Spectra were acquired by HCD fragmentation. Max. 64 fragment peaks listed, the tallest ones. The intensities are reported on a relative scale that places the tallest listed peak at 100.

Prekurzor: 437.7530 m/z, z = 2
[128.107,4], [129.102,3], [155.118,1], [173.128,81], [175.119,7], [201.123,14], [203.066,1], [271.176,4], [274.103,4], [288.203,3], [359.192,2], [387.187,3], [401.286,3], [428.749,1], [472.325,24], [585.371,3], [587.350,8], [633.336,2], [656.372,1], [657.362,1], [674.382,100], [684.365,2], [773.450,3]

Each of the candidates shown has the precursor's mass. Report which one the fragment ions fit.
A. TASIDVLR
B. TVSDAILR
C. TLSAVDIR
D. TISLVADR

TVSDAILR, labeled B.

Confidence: 99%
Matched peaks: a2 = 173.128; y1 = 175.119; b2 = 201.123; int. SD = 203.066; y2-17 = 271.176; int. SDA = 274.103; y2 = 288.203; int. SDAI = 387.187; y3 = 401.286; precursor-18(2+) = 428.749; y4 = 472.325; y5 = 587.350; y6-18 = 656.372; y6-17 = 657.362; y6 = 674.382; y7 = 773.450